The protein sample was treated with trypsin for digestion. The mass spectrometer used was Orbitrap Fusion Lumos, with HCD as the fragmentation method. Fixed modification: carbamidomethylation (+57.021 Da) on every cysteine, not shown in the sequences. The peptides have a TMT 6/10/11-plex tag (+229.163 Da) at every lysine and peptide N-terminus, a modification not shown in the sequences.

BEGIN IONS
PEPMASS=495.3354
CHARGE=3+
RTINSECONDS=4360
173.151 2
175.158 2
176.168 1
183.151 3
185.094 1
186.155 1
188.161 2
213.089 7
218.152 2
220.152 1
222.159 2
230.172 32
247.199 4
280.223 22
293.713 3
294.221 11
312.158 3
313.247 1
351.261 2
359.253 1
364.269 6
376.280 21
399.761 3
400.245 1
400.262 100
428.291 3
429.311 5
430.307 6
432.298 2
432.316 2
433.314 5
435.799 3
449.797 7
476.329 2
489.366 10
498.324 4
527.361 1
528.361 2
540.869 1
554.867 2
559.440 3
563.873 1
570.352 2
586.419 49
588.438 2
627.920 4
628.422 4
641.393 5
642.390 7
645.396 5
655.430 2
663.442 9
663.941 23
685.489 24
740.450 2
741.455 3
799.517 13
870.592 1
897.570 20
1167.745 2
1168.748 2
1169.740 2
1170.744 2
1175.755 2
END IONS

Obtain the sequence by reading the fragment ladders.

The 3+ precursor ion, m/z 495.3354, has neutral mass 1482.984 Da.

From the C-terminus, the y series, with water plus one proton (19.018) as its origin:
y1 376.280: +357.262 = K(+229.16)
y2 489.366: +113.086 = L/I
y3 586.419: +97.053 = P
y4 685.489: +99.070 = V
y6 897.570: +212.081 = possibly D + P
Subtracting the last y ion from MH+: 586.42 = K(+229.16) with the terminal +229.16

Partial sequence: K(212.081 Da)VPLK. Each L may be isoleucine.

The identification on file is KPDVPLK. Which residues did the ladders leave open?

The gap of 212.081 is PD, calculated 212.080.
The whole peptide comes to 1482.974 Da, against 1482.984 measured.

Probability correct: 0.98
Matched peaks: 400.262 (b3++), 586.419 (y3), 230.172 (whole tag), 685.489 (y4), 376.280 (y1), 897.570 (y6), 799.517 (b3), 294.221 (b1++), 489.366 (y2), 213.089 (int. PD), 449.797 (b4++), 498.324 (b5++), 293.713 (y3++), 559.440 (a1), 312.158 (int. PDV), 554.867 (b6++), 359.253 (y1-NH3), 185.094 (int. PD-CO)